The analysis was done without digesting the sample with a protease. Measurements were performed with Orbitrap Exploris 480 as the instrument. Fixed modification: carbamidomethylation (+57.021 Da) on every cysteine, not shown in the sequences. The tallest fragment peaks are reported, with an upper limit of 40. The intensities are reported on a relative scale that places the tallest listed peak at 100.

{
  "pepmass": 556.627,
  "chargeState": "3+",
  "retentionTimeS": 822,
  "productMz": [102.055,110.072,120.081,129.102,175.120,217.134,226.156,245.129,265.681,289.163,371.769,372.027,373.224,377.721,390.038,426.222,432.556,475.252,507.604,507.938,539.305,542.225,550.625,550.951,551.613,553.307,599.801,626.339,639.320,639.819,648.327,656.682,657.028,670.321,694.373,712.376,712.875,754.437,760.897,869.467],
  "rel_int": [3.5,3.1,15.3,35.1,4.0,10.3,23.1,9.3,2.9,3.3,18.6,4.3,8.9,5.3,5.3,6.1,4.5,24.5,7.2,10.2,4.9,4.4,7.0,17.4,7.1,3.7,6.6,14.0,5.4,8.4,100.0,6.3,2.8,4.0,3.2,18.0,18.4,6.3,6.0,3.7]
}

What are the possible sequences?
FPKPGGSQDKSLHNR [almost certain]

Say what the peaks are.
H immonium: 110.072
F immonium: 120.081
y1: 175.120
a2: 217.134
int PK: 226.156
b2: 245.129
y2: 289.163
b3: 373.224
y6++: 377.721
y3: 426.222
y12+++: 432.556
y13+++: 475.252
y14+++: 507.604
y14+++ 13C: 507.938
y4: 539.305
int PGGSQD: 542.225
prec-H2O+++: 550.625
prec-NH3+++: 550.951
y11++: 599.801
y5: 626.339
y12-H2O++: 639.320
y12-NH3++: 639.819
y12++: 648.327
y13++: 712.376
y13++ 13C: 712.875
y6: 754.437
y14++: 760.897
y7: 869.467